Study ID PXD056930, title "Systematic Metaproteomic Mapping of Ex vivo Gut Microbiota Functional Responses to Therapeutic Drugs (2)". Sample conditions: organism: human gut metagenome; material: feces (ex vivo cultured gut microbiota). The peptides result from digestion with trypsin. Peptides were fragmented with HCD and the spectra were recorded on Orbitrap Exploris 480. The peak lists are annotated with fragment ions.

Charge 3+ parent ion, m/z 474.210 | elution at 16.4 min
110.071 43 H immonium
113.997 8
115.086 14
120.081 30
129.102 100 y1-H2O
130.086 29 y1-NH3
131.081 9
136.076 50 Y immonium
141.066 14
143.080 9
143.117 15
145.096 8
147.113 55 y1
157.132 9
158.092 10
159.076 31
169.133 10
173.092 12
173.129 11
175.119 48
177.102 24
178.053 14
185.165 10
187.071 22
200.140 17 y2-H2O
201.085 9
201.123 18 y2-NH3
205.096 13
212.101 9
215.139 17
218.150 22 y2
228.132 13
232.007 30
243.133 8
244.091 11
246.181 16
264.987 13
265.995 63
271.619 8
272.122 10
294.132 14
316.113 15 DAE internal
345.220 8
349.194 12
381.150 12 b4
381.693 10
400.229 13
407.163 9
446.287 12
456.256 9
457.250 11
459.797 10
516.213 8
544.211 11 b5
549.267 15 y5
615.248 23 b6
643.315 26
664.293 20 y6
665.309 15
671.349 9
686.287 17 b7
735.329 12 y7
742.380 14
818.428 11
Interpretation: AGHDYAAADAEMAK
Confidence in the match: 99%
Mods: none
Molecular formula: C59H89N17O22S
Calculated mass: 1419.6089 Da
Cleavages seen: 8 of 13
Measured neutral mass: 1419.608 Da
Order not shown by the fragments: A1-D4, A10-M12